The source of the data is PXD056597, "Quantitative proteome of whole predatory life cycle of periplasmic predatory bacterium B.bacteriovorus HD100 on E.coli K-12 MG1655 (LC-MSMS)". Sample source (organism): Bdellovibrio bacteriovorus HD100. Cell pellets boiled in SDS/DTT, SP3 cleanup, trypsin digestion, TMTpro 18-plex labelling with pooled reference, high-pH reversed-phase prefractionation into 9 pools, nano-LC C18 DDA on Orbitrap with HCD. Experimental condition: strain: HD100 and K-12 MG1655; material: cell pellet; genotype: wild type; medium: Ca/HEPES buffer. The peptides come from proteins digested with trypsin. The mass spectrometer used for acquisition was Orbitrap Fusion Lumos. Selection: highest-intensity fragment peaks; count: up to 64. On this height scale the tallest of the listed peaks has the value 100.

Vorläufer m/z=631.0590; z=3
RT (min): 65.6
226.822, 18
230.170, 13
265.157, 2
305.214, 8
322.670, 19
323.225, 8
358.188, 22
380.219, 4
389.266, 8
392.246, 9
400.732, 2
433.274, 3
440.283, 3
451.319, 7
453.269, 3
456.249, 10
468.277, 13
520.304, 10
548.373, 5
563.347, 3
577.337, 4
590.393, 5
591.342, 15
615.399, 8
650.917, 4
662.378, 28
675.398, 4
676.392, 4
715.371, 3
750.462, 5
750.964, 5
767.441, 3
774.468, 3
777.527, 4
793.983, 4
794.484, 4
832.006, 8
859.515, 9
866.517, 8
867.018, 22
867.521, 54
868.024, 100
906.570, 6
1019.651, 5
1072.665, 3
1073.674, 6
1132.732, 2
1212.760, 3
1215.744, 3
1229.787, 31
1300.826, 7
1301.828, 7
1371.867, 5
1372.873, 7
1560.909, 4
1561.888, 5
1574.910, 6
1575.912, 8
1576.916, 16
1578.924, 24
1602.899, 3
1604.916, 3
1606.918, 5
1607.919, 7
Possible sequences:
* (tmtpro)-SQAAPLLEAVK(tmtpro)R, 99%
PTMs: a TMTpro tag on the N-terminus and a TMTpro tag on K11; Theoretical neutral mass: 1890.1548 Da; Measured neutral mass: 1890.155 Da
Annotation:
ion	m/z
y4	777.527
y4²⁺	389.266
y5	906.570
y6	1019.651
y7	1132.732
y8	1229.787
y8²⁺	615.399
y9	1300.826
y9²⁺	650.917
y10	1371.867
y11²⁺	750.462
b1	392.246
b2	520.304
b3	591.342
b4	662.378
y2-NH3	590.393
y8-NH3	1212.760
a3	563.347
internal-PLLE	453.269
intact tag	305.214
y11²⁺ isotope	750.964
y9 isotope	1301.828
y10 isotope	1372.873